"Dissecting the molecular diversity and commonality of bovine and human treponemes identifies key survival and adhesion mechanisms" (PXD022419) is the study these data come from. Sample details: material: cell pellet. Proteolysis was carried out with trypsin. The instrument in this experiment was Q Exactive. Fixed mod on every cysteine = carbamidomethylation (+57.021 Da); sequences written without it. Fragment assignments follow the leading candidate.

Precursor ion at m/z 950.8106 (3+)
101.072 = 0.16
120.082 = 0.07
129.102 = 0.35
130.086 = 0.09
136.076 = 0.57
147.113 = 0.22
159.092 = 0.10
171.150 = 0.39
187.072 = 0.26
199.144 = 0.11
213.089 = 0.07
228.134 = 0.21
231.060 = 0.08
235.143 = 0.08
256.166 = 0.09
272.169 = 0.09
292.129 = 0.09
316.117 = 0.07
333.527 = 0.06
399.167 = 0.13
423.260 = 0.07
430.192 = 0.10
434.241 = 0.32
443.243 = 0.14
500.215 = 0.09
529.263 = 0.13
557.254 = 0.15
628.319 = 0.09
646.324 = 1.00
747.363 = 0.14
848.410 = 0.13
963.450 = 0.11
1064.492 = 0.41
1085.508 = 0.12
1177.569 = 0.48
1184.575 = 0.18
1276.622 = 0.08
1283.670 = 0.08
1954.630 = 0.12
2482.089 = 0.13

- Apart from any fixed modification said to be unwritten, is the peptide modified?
  Modifications to report: none.

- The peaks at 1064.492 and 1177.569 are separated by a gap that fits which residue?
  Delta = 113.077; match: leucine or isoleucine (L/I) (residue mass 113.084).

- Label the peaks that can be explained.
  147.113 -> y(1), 434.241 -> y(3), 646.324 -> y(5), 747.363 -> y(6), 848.410 -> y(7), 963.450 -> y(8), 1064.492 -> y(9), 1177.569 -> y(10), 1276.622 -> y(11), 529.263 -> b(5), 1085.508 -> b(11), 1184.575 -> b(12), 1283.670 -> b(13), 129.102 -> y(1)-H2O, 130.086 -> y(1)-NH3, 628.319 -> y(5)-H2O, 171.150 -> int(VV-CO), 187.072 -> int(DA), 199.144 -> int(VV), 213.089 -> int(PD), 228.134 -> int(VQ), 231.060 -> int(DD), 292.129 -> int(QY), 399.167 -> int(PDW), 430.192 -> int(KDDA), 500.215 -> int(TPDW), 557.254 -> int(PSSGID), 101.072 -> Imm-Q, 136.076 -> Imm-Y, 159.092 -> Imm-W

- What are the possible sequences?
  VKDDAPSSGIDVVQYVLTDTTPDWTK
P(correct): 0.99
Runners-up: n/a

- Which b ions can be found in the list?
  b5, b11, b12 and b13.

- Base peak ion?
  m/z: 646.324 | Ion: y(5) | Description: the last 5 residues (PDWTK), charge 1+